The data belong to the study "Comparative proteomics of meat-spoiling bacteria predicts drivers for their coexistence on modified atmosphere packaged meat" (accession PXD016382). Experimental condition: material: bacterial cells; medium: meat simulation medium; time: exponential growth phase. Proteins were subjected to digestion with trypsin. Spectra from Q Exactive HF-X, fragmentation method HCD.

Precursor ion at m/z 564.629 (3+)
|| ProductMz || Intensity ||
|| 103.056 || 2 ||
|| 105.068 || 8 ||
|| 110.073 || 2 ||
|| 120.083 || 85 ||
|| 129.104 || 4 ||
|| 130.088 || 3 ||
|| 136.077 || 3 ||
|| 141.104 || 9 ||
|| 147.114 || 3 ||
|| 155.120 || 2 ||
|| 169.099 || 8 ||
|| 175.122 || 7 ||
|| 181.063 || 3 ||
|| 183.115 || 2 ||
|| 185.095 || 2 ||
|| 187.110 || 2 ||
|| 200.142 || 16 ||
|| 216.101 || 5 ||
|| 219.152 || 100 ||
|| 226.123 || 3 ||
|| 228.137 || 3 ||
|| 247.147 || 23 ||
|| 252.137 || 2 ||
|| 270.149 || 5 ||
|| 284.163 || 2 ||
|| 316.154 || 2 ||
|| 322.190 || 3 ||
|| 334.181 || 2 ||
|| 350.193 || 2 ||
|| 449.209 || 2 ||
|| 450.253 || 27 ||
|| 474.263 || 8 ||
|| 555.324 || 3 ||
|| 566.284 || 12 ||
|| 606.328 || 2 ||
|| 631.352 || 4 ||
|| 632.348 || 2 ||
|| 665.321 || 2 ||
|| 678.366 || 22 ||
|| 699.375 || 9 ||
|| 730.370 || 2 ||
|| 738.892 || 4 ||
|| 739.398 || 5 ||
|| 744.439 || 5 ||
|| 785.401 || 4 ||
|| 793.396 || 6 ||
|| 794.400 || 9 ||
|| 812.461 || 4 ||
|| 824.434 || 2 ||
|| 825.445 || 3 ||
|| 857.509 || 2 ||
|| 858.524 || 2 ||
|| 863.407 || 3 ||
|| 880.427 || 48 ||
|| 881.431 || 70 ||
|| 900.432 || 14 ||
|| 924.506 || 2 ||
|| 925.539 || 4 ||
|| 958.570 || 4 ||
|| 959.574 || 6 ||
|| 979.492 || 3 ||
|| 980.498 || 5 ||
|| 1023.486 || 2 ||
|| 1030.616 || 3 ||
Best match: SQNNWHILPQPTEK
Reliability: 0.90
PTMs: none | Monoisotopic mass: 1690.8427 Da | Share of listed intensity explained: 18% | Bonds covered: 6 of 13 | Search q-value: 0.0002 | Precursor neutral mass: 1690.865 Da | Residues whose order the peaks leave open: S1-Q2, N3-H6, P9-Q10, P11-E13
Peak annotations:
  110.073 immonium H
  129.104 y1-H2O
  130.088 y1-NH3
  147.114 y1
  216.101 b2
  350.193 y6++
  474.263 y4
  699.375 y6
  730.370 y12-NH3++
  738.892 y12++
  739.398 y12++ M+1
  794.400 y13-NH3++
  812.461 y7
  880.427 b7
  925.539 y8